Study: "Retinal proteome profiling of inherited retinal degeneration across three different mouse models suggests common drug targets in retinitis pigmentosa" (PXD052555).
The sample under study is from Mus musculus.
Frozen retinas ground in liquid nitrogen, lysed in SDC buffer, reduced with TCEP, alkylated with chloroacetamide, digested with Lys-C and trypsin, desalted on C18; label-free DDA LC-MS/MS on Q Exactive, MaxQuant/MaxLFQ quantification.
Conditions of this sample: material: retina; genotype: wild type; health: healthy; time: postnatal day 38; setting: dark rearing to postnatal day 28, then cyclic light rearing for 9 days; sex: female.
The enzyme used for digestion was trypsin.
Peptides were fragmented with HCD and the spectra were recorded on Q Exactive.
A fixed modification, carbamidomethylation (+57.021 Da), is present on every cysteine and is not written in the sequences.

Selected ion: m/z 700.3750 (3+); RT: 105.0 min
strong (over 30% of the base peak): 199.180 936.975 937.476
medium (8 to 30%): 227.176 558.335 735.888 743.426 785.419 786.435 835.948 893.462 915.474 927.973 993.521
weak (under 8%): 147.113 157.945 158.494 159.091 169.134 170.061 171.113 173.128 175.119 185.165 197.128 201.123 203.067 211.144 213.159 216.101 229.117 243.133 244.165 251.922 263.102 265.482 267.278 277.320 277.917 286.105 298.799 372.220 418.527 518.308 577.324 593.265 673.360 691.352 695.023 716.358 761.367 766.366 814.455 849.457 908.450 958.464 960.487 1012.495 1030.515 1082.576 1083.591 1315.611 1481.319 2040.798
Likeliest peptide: LISDTVGQRVDEIDAAIQR - 99%
Modified residues: none
Chemical formula: C88H151N27O32
Calculated mass: 2098.1018 Da
Error: +0.6 ppm
Explained intensity: 69%
Bond coverage: 12 of 18
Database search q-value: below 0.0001
Protein match: Microtubule-actin cross-linking factor 1, isoforms 6/7 (Macf1, Q69ZZ9)
Residues: 1576-1594
Taxon: Mus musculus
Annotated peaks:
* 937.476 = y17++ 13C
* 936.975 = y17++
* 199.180 = a2+
* 558.335 = y5+
* 835.948 = y15++
* 735.888 = y13++
* 227.176 = b2+
* 786.435 = y7+
* 927.973 = y17-H2O++
* 915.474 = y8+
* 785.419 = y14++
* 993.521 = y18++
* 893.462 = y16++
* 175.119 = y1+
* 201.123 = int IS
* 673.360 = y6+
* 229.117 = int ID
* 1012.495 = y9-H2O+
* 1030.515 = y9+
* 243.133 = int EI
* 203.067 = int SD
* 173.128 = int IS-CO